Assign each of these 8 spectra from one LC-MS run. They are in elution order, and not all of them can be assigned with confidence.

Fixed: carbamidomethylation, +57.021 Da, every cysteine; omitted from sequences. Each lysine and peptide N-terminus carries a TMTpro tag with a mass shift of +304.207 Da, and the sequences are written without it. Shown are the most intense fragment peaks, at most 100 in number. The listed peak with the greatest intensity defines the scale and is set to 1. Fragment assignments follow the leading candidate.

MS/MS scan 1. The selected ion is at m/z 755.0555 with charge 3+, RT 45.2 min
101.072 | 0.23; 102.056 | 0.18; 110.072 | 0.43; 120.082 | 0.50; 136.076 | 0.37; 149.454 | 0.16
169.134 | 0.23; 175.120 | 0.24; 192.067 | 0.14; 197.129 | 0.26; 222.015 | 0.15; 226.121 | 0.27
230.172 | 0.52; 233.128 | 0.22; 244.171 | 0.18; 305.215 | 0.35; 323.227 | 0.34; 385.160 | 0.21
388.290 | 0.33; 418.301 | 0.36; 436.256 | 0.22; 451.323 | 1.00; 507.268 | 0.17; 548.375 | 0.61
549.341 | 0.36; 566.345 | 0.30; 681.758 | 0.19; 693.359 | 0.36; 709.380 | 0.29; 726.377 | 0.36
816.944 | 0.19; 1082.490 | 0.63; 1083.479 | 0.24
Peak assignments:
| m/z | ion |
|---|---|
| 451.323 | y1 +K |
| 566.345 | y2 +D |
| 726.377 | y3 +C |
| 436.256 | b1 +M |
| 549.341 | b2 +L |
| 709.380 | b3 +C |
| 1082.490 | b6 +EED |
| 101.072 | imm(Q) |
| 102.056 | imm(E) |
| 305.215 | cleaved tag |
Likeliest peptide: MLCEEDLQTLCDK
Assignment confidence: highly likely
Competing matches: none in contention
Explained intensity: 37% | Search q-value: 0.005 | Taxon: Mus musculus | Measured neutral mass: 2262.145 Da

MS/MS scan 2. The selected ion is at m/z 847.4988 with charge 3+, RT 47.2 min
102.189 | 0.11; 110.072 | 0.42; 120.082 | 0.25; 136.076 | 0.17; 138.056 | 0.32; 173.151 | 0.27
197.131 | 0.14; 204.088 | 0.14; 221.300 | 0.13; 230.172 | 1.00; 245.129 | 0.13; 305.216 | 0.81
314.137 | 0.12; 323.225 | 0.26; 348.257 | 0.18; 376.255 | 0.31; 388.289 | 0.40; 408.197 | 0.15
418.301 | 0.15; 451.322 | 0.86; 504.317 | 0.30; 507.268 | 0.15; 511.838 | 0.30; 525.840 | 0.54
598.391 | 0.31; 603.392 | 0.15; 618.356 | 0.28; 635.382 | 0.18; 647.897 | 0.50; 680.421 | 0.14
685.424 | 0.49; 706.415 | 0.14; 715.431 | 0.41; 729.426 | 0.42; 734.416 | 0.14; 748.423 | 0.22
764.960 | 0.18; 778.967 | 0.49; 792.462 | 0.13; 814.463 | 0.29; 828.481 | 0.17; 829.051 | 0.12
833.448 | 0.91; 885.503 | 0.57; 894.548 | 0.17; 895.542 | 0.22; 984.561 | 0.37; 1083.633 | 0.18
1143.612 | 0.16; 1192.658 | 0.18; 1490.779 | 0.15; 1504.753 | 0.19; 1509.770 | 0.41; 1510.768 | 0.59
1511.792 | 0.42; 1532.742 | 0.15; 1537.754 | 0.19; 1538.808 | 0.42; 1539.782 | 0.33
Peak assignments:
| m/z | ion |
|---|---|
| 451.322 | y1 +K |
| 598.391 | y2 +F |
| 685.424 | y3 +S |
| 814.463 | y4 +E |
| 885.503 | y5 +A |
| 984.561 | y6 +V |
| 1083.633 | y7 +V |
| 376.255 | b1 +A |
| 504.317 | b2 +Q |
| 618.356 | b3 +N |
| 525.840 | b4^2 +K |
| 647.897 | b6^2 +PF |
| 729.426 | b7^2 +Y |
| 778.967 | b8^2 +V |
| 828.481 | b9^2 +V |
| 348.257 | a1 |
| 120.082 | imm(F) |
| 136.076 | imm(Y) |
| 305.216 | cleaved tag |
Likeliest peptide: AQNKPFYVVAESFK
Assignment confidence: almost certain
Competing matches: none in contention
Explained intensity: 42% | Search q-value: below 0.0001 | Taxon: Mus musculus | Measured neutral mass: 2539.475 Da

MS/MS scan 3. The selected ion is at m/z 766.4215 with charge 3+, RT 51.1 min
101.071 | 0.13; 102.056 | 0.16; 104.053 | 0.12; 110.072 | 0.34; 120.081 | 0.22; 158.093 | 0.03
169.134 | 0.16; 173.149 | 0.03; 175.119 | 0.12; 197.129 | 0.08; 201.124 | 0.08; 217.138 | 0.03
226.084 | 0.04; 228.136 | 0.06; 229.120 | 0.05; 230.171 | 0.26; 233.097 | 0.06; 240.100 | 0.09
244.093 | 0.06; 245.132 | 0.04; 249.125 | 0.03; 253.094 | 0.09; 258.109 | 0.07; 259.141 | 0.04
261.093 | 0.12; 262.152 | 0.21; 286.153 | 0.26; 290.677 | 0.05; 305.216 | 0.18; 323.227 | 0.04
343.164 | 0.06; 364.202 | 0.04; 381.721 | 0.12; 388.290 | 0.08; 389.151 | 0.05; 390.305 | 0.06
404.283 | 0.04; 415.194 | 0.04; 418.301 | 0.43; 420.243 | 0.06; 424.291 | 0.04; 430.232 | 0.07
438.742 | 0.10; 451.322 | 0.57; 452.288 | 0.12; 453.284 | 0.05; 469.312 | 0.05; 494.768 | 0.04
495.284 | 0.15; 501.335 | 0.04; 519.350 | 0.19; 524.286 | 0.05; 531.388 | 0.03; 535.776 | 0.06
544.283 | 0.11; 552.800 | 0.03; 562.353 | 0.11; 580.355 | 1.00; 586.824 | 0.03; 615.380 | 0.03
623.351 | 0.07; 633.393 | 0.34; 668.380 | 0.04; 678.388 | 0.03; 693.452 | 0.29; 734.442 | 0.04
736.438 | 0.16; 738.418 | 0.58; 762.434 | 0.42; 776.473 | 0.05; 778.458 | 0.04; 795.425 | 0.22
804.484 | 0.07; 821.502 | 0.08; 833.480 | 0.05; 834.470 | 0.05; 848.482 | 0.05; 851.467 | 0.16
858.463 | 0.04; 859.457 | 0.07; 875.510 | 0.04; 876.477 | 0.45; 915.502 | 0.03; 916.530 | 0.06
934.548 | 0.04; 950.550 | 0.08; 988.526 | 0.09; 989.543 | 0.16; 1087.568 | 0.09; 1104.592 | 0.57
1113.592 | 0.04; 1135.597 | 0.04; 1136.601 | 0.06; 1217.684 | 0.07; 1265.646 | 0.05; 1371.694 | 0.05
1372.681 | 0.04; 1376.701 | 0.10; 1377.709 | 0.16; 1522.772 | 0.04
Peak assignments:
| m/z | ion |
|---|---|
| 175.119 | y1 +R |
| 524.286 | y4 +TFT |
| 623.351 | y5 +V |
| 736.438 | y6 +L |
| 851.467 | y7 +D |
| 988.526 | y8 +H |
| 494.768 | y8^2 |
| 1135.597 | y9 +F |
| 859.457 | y15^2 |
| 452.288 | b1 +F |
| 580.355 | b2 +Q |
| 776.473 | b4 +PV |
| 833.480 | b5 +G |
| 934.548 | b6 +T |
| 158.093 | y1-17 |
| 259.141 | y2-17 |
| 916.530 | b6-18 |
| 424.291 | a1 |
| 101.071 | imm(Q) |
| 102.056 | imm(E) |
| 110.072 | imm(H) |
| 120.081 | imm(F) |
| 305.216 | cleaved tag |
Likeliest peptide: FQPVGTVEFHDLVTFTR
Assignment confidence: highly likely
Competing matches: none in contention
Explained intensity: 27% | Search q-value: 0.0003 | Taxon: Mus musculus | Measured neutral mass: 2296.243 Da

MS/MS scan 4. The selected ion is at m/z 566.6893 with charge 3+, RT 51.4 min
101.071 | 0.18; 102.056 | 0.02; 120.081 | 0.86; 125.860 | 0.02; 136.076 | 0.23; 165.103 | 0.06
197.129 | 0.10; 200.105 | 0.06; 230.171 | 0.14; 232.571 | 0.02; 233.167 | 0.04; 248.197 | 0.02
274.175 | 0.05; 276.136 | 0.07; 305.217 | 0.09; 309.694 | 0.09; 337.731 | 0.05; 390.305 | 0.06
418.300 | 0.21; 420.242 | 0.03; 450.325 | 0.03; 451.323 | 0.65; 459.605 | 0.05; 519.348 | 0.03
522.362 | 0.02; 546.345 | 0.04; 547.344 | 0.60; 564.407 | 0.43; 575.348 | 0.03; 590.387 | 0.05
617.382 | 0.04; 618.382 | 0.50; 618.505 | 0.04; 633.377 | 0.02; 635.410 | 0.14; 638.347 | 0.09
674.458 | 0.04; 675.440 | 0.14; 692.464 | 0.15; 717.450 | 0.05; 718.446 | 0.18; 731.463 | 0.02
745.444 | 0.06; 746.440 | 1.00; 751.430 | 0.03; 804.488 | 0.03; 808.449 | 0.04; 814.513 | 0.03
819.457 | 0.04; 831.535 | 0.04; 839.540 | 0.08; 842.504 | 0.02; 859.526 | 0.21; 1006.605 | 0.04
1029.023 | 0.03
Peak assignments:
| m/z | ion |
|---|---|
| 451.323 | y1 +K |
| 564.407 | y2 +L |
| 692.464 | y3 +Q |
| 839.540 | y4 +F |
| 418.300 | b1 +L |
| 547.344 | b2 +E |
| 618.382 | b3 +A |
| 746.440 | b4 +Q |
| 859.526 | b5 +L |
| 1006.605 | b6 +F |
| 674.458 | y3-18 |
| 675.440 | y3-17 |
| 842.504 | b5-17 |
| 390.305 | a1 |
| 519.348 | a2 |
| 590.387 | a3 |
| 718.446 | a4 |
| 831.535 | a5 |
| 200.105 | internal AQ |
| 276.136 | internal FQ |
| 101.071 | imm(Q) |
| 102.056 | imm(E) |
| 120.081 | imm(F) |
| 305.217 | cleaved tag |
Likeliest peptide: LEAQLFQLK
Assignment confidence: almost certain
Competing matches: none in contention
Explained intensity: 77% | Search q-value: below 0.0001 | Taxon: Mus musculus | Measured neutral mass: 1697.046 Da

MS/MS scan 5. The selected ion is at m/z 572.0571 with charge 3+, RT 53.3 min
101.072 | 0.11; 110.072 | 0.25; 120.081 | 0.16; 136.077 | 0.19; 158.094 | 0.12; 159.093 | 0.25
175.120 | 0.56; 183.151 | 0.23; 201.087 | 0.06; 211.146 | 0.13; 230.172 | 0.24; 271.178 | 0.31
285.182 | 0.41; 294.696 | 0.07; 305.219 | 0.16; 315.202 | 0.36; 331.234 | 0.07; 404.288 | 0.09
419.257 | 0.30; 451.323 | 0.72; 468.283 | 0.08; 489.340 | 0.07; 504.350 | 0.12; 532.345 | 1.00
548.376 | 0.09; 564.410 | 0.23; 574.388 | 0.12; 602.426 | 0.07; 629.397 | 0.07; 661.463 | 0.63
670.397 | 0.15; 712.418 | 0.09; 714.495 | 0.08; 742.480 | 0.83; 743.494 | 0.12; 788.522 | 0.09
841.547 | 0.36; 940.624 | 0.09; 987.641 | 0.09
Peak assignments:
| m/z | ion |
|---|---|
| 451.323 | y1 +K |
| 564.410 | y2 +L |
| 661.463 | y3 +P |
| 331.234 | y3^2 |
| 419.257 | b1 +N |
| 532.345 | b2 +I |
| 629.397 | b3 +P |
| 742.480 | b4 +I |
| 841.547 | b5 +V |
| 940.624 | b6 +V |
| 504.350 | a2 |
| 183.151 | internal IP-28 |
| 211.146 | internal IP |
| 305.219 | cleaved tag |
Likeliest peptide: NIPIVVLPLK
Assignment confidence: almost certain
Competing matches: none in contention
Explained intensity: 54% | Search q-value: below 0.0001 | Taxon: Mus musculus | Measured neutral mass: 1713.149 Da

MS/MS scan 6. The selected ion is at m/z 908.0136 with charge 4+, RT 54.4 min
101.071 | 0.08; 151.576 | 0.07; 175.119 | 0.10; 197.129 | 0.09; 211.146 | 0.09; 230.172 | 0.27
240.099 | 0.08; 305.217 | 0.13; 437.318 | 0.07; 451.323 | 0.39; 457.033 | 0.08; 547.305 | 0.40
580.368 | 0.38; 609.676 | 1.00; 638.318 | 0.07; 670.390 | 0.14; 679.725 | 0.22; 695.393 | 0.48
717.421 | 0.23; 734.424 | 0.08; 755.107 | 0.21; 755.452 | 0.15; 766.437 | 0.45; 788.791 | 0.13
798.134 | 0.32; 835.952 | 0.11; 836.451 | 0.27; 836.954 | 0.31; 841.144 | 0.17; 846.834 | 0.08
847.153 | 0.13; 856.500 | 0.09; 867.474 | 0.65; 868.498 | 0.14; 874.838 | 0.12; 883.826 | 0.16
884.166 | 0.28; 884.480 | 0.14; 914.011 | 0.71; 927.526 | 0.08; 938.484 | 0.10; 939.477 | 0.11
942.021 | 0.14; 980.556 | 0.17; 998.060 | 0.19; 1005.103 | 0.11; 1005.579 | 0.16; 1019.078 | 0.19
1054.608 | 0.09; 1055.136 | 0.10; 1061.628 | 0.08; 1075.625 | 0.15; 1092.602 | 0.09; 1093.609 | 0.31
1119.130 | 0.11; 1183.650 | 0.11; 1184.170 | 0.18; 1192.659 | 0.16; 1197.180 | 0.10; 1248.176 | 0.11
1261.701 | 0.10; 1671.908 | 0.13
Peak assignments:
| m/z | ion |
|---|---|
| 451.323 | y1 +K |
| 580.368 | y2 +E |
| 695.393 | y3 +D |
| 766.437 | y4 +A |
| 867.474 | y5 +T |
| 980.556 | y6 +L |
| 884.480 | y17^3 |
| 1093.609 | b7 |
| 547.305 | b7^2 |
| 856.500 | b9^2 +WK |
| 914.011 | b10^2 +D |
| 609.676 | b10^3 |
| 1019.078 | b12^2 +PL |
| 679.725 | b12^3 |
| 1075.625 | b13^2 +I |
| 717.421 | b13^3 |
| 755.107 | b14^3 +L |
| 798.134 | b15^3 +E |
| 841.144 | b16^3 +E |
| 883.826 | b17^3 +Q |
| 197.129 | internal PV |
| 211.146 | internal PL |
| 437.318 | internal PLIL |
| 734.424 | internal DWK |
| 101.071 | imm(Q) |
| 305.217 | cleaved tag |
| 884.166 | b17^3 M+1 |
Likeliest peptide: SSRPVFDWKDPLILEEQLTADEK
Assignment confidence: almost certain
Competing matches: none in contention
Explained intensity: 63% | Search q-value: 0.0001 | Taxon: Mus musculus | Measured neutral mass: 3628.025 Da

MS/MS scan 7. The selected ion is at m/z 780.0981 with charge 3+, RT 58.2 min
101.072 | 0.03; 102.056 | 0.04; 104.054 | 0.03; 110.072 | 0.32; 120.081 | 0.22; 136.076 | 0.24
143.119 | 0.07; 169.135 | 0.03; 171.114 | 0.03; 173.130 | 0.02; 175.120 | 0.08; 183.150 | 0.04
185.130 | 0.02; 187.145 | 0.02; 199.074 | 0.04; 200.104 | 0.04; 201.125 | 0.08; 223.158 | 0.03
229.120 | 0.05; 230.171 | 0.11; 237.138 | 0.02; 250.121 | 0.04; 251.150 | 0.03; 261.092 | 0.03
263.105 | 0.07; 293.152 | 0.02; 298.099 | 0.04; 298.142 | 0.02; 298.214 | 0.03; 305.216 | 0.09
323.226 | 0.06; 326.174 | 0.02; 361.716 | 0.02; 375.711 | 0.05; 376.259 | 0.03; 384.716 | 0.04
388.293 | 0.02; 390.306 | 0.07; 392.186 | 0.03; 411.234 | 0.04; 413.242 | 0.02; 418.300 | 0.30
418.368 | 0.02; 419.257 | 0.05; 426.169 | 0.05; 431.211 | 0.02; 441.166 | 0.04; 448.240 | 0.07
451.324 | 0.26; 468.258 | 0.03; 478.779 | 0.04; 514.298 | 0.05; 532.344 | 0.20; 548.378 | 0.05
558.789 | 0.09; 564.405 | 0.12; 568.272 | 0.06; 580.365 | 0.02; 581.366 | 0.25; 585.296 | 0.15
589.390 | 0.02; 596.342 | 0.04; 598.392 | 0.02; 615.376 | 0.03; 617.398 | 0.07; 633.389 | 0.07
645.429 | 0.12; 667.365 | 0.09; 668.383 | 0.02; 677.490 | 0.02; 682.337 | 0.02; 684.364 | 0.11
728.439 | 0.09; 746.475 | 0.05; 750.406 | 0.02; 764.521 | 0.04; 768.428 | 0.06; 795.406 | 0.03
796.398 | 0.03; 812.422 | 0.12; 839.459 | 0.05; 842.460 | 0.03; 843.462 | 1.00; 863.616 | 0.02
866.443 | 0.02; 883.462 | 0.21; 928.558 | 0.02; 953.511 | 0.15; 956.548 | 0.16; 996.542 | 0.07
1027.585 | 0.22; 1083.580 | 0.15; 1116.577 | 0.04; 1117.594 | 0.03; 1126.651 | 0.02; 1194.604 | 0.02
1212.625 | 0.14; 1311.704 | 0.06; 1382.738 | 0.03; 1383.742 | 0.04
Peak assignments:
| m/z | ion |
|---|---|
| 175.120 | y1 +R |
| 448.240 | y3 +CL |
| 585.296 | y4 +H |
| 293.152 | y4^2 |
| 684.364 | y5 +V |
| 812.422 | y6 +Q |
| 883.462 | y7 +A |
| 996.542 | y8 +L |
| 1083.580 | y9 +S |
| 1212.625 | y10 +E |
| 1311.704 | y11 +V |
| 1382.738 | y12 +A |
| 418.300 | b1 +I |
| 581.366 | b2 +Y |
| 728.439 | b3 +F |
| 843.462 | b4 +D |
| 956.548 | b5 +I |
| 1027.585 | b6 +A |
| 1126.651 | b7 +V |
| 431.211 | y3-17 |
| 568.272 | y4-17 |
| 795.406 | y6-17 |
| 866.443 | y7-17 |
| 1194.604 | y10-18 |
| 390.306 | a1 |
| 928.558 | a5 |
| 143.119 | internal AV-28 |
| 171.114 | internal AV |
| 173.130 | internal SL-28 |
| 185.130 | internal IA |
| 200.104 | internal AQ |
| 201.125 | internal SL |
| 229.120 | internal DI |
| 237.138 | internal VH |
| 263.105 | internal FD |
| 298.099 | internal HC |
| 413.242 | internal IAVE |
| 426.169 | internal YFD |
| 101.072 | imm(Q) |
| 102.056 | imm(E) |
| 110.072 | imm(H) |
| 120.081 | imm(F) |
| 136.076 | imm(Y) |
| 305.216 | cleaved tag |
| 1383.742 | y12 M+1 |
Likeliest peptide: IYFDIAVESLAQVHCLR
Assignment confidence: highly likely
Competing matches: none in contention
Explained intensity: 64% | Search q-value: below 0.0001 | Taxon: Mus musculus | Measured neutral mass: 2337.272 Da
Further peaks fit a co-eluting peptide: YGAATANYMEVVSLLK, 3+, precursor 780.11. Ions: y1 451.324, y2 564.405, b3 596.342, y3 677.490, y4 764.521, b5 768.428, b6 839.459, b7 953.511, b8 1116.577

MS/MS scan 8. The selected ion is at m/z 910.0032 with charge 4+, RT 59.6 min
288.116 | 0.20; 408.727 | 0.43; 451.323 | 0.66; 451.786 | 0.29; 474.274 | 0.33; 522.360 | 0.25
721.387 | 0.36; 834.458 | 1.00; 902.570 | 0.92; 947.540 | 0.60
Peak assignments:
| m/z | ion |
|---|---|
| 451.323 | y1 +K |
| 522.360 | y2 +A |
| 902.570 | y6 |
| 451.786 | y6^2 |
| 834.458 | b5 |
| 947.540 | b6 +L |
Likeliest peptide: EAESLLLAGVEVPEPVFFCTIEPPSVAK
Assignment confidence: about even
Competing matches: none in contention
Measured neutral mass: 3635.984 Da

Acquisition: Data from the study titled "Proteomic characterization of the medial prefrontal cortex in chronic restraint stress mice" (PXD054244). Sample species: Mus musculus. Sample details: material: medial prefrontal cortex. Proteolytic enzyme: trypsin. Mass spectrometer used: Orbitrap Fusion Lumos.